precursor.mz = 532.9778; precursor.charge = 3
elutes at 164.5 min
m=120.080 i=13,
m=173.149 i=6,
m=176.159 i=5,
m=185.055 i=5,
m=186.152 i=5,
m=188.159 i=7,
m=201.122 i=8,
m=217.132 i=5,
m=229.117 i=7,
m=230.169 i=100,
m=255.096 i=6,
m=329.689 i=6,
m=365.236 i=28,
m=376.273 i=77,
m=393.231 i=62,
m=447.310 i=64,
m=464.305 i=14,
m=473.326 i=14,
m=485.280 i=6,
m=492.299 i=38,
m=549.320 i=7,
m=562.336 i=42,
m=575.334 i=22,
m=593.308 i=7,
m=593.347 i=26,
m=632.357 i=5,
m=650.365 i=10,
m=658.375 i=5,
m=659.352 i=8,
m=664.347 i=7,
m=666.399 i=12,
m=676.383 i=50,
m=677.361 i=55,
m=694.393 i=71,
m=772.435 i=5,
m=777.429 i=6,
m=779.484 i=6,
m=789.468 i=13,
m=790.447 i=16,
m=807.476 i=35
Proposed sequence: (+229.16)-YVTTILDDAK(+229.16) - 99%
Modified residues: a TMT 6/10/11-plex tag on the N-terminus and a TMT 6/10/11-plex tag on K10
Molecular formula: C67[13C]8H123N13[15N]2O22
Error: -3.8 ppm
Intensity explained: 86%
Cleavages seen: 9 of 9
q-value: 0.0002
Measured neutral mass: 1595.912 Da
Residues whose order the peaks leave open: none
Labelled peaks:
* 376.273 = y1
* 447.310 = y2
* 562.336 = y3
* 677.361 = y4
* 790.447 = y5
* 393.231 = b1
* 492.299 = b2
* 593.347 = b3
* 694.393 = b4
* 807.476 = b5
* 659.352 = y4-H2O
* 772.435 = y5-H2O
* 575.334 = b3-H2O
* 676.383 = b4-H2O
* 789.468 = b5-H2O
* 365.236 = a1
* 464.305 = a2
* 666.399 = a4
* 779.484 = a5
* 201.122 = int(VT)
* 229.117 = int(LD)
* 230.169 = whole tag

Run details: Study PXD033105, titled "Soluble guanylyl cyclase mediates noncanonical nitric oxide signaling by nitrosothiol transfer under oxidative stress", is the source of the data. Organisms in this study: Mus musculus and Rattus norvegicus. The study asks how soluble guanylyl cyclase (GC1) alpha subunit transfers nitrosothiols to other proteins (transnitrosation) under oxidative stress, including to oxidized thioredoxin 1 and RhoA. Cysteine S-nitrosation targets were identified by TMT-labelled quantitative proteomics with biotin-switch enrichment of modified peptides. Digest: trypsin. Instrument = Q Exactive HF.